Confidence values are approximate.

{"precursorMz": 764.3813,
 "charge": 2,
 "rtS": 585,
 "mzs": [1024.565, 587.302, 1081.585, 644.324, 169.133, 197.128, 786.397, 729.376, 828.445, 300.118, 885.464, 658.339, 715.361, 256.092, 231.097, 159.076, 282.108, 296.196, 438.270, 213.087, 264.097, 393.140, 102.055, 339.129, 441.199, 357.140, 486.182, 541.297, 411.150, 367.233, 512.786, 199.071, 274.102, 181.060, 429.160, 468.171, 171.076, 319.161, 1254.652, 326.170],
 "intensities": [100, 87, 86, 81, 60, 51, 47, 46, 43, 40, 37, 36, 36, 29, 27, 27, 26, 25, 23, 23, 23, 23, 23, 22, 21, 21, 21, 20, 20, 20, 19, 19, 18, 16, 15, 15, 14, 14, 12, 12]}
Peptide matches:
- E(cam)STEPVVAAPVEDK (prob. 0.15)
- (cam)-ESTEPVVAAPVEDK (prob. 0.15)
- ESTEPVVAAPVED(cam)K (prob. 0.05)
Observed mass: 1526.748 Da
Ion assignments (first sequence): 102.055 -> imm E, 159.076 -> a1, 256.092 -> b2-H2O, 274.102 -> b2, 296.196 -> internal PVV, 326.170 -> internal EPV, 357.140 -> b3-H2O, 367.233 -> internal PVVA, 438.270 -> internal PVVAA, 441.199 -> internal PVED, 486.182 -> b4-H2O, 512.786 -> y10++, 587.302 -> y5, 658.339 -> y6, 729.376 -> y7, 828.445 -> y8, 1024.565 -> y10, 1254.652 -> y12

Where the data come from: Species in the dataset: Dictyostelium discoideum and Salmonella enterica subsp. enterica serovar Typhimurium str. 14028S. The sample: fraction: gel slice 7. The proteins were cleaved with trypsin. MS/MS on Q Exactive, fragmentation by HCD.